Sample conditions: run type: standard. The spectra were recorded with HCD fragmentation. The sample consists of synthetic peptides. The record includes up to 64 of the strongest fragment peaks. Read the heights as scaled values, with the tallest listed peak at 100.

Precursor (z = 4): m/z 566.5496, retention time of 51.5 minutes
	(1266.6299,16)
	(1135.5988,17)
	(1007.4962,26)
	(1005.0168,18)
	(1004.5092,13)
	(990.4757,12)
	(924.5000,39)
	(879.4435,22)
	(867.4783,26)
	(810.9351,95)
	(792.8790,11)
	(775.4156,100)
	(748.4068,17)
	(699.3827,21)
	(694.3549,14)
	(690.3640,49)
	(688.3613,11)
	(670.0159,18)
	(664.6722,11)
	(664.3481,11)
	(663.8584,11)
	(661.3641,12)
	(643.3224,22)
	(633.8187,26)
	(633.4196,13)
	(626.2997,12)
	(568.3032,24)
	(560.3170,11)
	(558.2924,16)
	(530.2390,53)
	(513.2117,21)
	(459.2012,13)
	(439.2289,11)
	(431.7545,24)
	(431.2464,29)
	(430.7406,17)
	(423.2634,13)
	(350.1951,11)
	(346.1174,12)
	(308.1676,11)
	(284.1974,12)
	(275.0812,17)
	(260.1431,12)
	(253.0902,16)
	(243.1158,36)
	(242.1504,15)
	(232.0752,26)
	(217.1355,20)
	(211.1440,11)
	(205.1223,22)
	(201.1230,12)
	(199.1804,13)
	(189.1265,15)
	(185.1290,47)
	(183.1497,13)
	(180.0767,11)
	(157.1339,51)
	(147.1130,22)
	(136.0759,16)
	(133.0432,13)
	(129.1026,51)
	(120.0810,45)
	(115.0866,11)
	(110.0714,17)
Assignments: 147.1130 (y1 +K); 423.2634 (y3 +YL); 560.3170 (y4 +H); 661.3641 (y5 +T); 748.4068 (y6 +S); 879.4435 (y7 +M); 1007.4962 (y8 +Q); 1135.5988 (y9 +K); 568.3032 (y9^2); 1266.6299 (y10 +M); 633.8187 (y10^2); 690.3640 (y11^2 +I); 775.4156 (y13^2 +GI); 810.9351 (y14^2 +A); 867.4783 (y15^2 +L); 924.5000 (y16^2 +N); 1004.5092 (y17^2 +C[Carbamidomethyl]); 670.0159 (y17^3); 185.1290 (b2 +IA); 530.2390 (b5 +AC[Carbamidomethyl]N); 643.3224 (b6 +L); 129.1026 (y1-H2O); 990.4757 (y8-NH3); 513.2117 (b5-NH3); 626.2997 (b6-NH3); 157.1339 (a2); 232.0752 (internal-AC[Carbamidomethyl]); 242.1504 (internal-LAG); 260.1431 (internal-MK); 275.0812 (internal-C[Carbamidomethyl]N); 284.1974 (internal-GII); 346.1174 (internal-AC[Carbamidomethyl]N); 459.2012 (internal-AC[Carbamidomethyl]NL); 110.0714 (Imm-H); 133.0432 (Imm-C(cam)); 136.0759 (Imm-Y); 1005.0168 (y17^2+i)
Matches:
- IAAC[Carbamidomethyl]NLAGIIMKQMSTHYLK [99%]
Formula: C99H167N27O27S3
Error: +0.3 ppm
Share of listed intensity explained: 69%
Neutral mass: 2262.169 Da
Order not shown by the fragments: I1-A2, G8-I9, Y18-L19